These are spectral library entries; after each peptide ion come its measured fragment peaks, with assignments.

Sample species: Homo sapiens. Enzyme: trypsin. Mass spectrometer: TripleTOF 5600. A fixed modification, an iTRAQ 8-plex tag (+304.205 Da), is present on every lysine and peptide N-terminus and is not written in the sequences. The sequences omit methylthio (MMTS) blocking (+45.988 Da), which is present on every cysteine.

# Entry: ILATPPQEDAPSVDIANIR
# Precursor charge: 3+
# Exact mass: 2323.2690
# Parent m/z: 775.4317
m/z	relative abundance	Ion
143.103	17
145.106	10
147.112	11
157.100	13
175.120	29	y1
185.092	15	internal PS
201.180	14
226.121	10
258.108	10	internal QE
284.145	16
305.207	14
323.184	9
338.183	10
390.311	15
399.189	11	internal PSVD
418.297	67	b1
434.252	10
470.203	10
473.283	15	y4
492.779	10	y9++
531.383	44	b2
567.248	58
586.369	28	y5
602.418	31	b3
622.311	22
659.424	10
685.455	37	b4-H2O
693.338	22
701.398	19	y6
703.461	61	b4
764.397	32
800.460	16	y7
811.401	10	y15++
836.417	12
887.494	17	y8
984.548	100	y9
1055.563	12
1119.568	26
1120.537	12
1550.885	13
Certainty: 99%

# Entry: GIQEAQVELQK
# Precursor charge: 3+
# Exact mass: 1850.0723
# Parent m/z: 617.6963
m/z	relative abundance	Ion
136.073	15
141.101	21
143.102	30
145.104	30
147.110	14
157.099	14
159.104	16
163.110	12
175.120	21
200.101	19	internal AQ
201.183	75
203.182	26
205.191	21
215.133	15
219.195	43
221.196	14
233.137	12
304.225	12
305.208	22	tag ion
362.230	72	b1
368.239	22
385.252	12
388.252	24
406.259	18
447.319	18	a2
451.319	100	y1
475.311	45	b2
550.375	14
562.346	29	y2-NH3
579.365	25	y2
603.374	42	b3
690.403	15
692.445	17	y3
732.413	59	b4
803.462	25	b5
829.497	47
930.536	18
931.519	44	b6
932.498	18
1234.745	33
Certainty: 99%

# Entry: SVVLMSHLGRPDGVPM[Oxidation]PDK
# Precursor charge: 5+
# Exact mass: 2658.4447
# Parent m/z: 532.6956
m/z	relative abundance	Ion
110.071	69	Imm-H
141.095	29
143.101	20
145.105	24
147.108	21
159.103	14
175.119	14
181.096	13
197.106	13
201.182	71
203.182	41
205.191	15
213.087	26	internal PD
219.193	39
221.193	25
288.202	33
305.205	17
305.209	29	tag ion
323.217	19
332.201	21	y3++
374.231	38
392.242	44	b1
418.290	13
451.315	100	y1
473.301	22	b2-H2O
491.308	67	b2
554.300	13
566.339	33	y2
590.381	80	b3
663.396	76	y3
667.382	14
703.464	40	b4
776.448	14
820.401	13
827.460	14	b13++
1063.641	15
1596.901	17	b12
1653.906	22	b13
1724.971	27	a14
1752.967	32	b14
Certainty: 95%

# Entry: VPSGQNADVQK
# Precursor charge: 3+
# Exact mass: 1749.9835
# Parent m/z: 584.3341
m/z	relative abundance	Ion
141.096	10
143.103	14
145.099	17
147.109	10
149.121	6
157.097	5
158.084	5
160.096	5
162.095	8
186.085	7
187.117	5
201.184	28
203.183	8
205.193	8
215.110	5
219.193	17
221.195	6
258.152	5
259.145	5
283.103	5
298.155	5
304.233	7
305.213	21	tag ion
344.170	6
370.173	8	internal PSGQ
376.285	12	a1
403.276	6
404.282	100	b1
451.320	32	y1
484.211	9	internal PSGQN
561.385	5
562.343	20	y2-NH3
579.376	16	y2
588.363	7	b3
670.281	11
678.446	6	y3
773.442	7	b5
793.467	9	y4
864.516	6	y5
1167.775	8
Certainty: 99%